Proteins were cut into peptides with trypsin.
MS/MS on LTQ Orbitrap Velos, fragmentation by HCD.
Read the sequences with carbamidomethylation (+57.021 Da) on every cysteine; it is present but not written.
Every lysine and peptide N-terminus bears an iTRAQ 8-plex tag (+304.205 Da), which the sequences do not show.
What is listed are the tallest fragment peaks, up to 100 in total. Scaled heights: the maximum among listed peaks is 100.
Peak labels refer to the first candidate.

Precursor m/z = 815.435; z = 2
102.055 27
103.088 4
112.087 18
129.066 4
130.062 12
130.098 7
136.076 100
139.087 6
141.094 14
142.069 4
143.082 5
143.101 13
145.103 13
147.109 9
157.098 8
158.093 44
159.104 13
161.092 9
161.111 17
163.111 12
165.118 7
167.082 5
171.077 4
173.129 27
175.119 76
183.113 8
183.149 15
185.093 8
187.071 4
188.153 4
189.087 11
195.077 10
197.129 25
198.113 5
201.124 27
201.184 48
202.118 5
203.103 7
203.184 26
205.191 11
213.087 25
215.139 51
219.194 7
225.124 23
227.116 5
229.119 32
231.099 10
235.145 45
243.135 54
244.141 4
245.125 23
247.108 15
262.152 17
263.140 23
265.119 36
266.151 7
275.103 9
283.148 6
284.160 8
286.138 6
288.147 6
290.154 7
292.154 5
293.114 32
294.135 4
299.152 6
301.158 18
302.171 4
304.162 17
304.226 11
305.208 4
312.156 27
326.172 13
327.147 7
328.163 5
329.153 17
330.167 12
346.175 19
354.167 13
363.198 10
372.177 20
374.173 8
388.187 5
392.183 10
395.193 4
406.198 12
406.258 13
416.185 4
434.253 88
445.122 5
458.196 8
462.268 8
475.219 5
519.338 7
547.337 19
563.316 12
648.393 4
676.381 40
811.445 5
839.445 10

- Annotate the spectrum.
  {"175.119": "y1 +R", "262.152": "y2 +S", "363.198": "y3 +T", "462.268": "y4 +V", "563.316": "y5 +T", "434.253": "b1 +E", "547.337": "b2 +I", "676.381": "b3 +E", "839.445": "b4 +Y", "158.093": "y1-NH3", "244.141": "y2-H2O", "245.125": "y2-NH3", "346.175": "y3-NH3", "406.258": "a1", "519.338": "a2", "648.393": "a3", "811.445": "a4", "284.160": "TVT-H2O internal", "302.171": "TVT internal", "312.156": "VET-H2O internal", "330.167": "VET internal", "374.173": "EYV-H2O internal", "388.187": "IEY-H2O internal", "392.183": "EYV internal", "406.198": "IEY internal", "102.055": "Imm-E", "112.087": "Imm-R-NH3", "136.076": "Imm-Y", "305.208": "tag ion"}

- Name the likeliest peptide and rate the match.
  EIEYVETVTSR
ID confidence: 99%